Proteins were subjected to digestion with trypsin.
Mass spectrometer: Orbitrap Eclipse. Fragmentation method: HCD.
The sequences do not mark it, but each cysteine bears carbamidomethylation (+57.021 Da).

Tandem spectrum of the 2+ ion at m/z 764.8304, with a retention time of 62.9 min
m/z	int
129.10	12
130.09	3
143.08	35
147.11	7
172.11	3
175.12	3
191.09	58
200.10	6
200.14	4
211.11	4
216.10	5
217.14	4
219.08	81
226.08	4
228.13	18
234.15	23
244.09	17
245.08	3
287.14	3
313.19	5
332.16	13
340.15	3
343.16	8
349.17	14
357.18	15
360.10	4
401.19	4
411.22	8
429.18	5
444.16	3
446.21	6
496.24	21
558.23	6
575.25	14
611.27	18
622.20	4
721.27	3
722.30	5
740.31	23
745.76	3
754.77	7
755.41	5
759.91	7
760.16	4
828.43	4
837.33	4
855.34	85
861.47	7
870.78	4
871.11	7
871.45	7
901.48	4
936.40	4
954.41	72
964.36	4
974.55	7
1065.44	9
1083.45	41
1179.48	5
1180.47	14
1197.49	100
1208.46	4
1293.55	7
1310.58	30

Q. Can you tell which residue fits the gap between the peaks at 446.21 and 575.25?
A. The two peaks differ by 129.04; this matches glutamate (E), residue mass 129.04.

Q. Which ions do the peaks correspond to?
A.
| m/z | ion |
|---|---|
| 129.10 | y1-H2O |
| 130.09 | y1-NH3 |
| 147.11 | y1 |
| 191.09 | a2 |
| 200.14 | int. IN-CO |
| 216.10 | int. NE-CO |
| 219.08 | b2 |
| 226.08 | int. NE-H2O |
| 228.13 | int. IN |
| 234.15 | y2 |
| 244.09 | int. NE |
| 245.08 | int. DE |
| 332.16 | b3 |
| 343.16 | int. NEV |
| 349.17 | y3 |
| 357.18 | int. INE |
| 360.10 | int. DED |
| 429.18 | b4-NH3 |
| 446.21 | b4 |
| 496.24 | y4 |
| 558.23 | b5-NH3 |
| 575.25 | b5 |
| 611.27 | y5 |
| 722.30 | y6-H2O |
| 740.31 | y6 |
| 837.33 | y7-H2O |
| 855.34 | y7 |
| 936.40 | y8-H2O |
| 954.41 | y8 |
| 1065.44 | y9-H2O |
| 1083.45 | y9 |
| 1179.48 | y10-H2O |
| 1197.49 | y10 |
| 1293.55 | y11-NH3 |
| 1310.58 | y11 |

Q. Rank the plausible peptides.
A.
1) SMINEVDEDFDSK, 0.99

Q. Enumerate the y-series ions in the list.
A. y1, y2, y3, y4, y5, y6, y7, y8, y9, y10 and y11.

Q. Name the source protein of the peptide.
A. Chymotrypsin-C-like protein (H671_2g6339, A0A061IEE2), residues 134 to 146 (other genes whose proteins hold it: 2).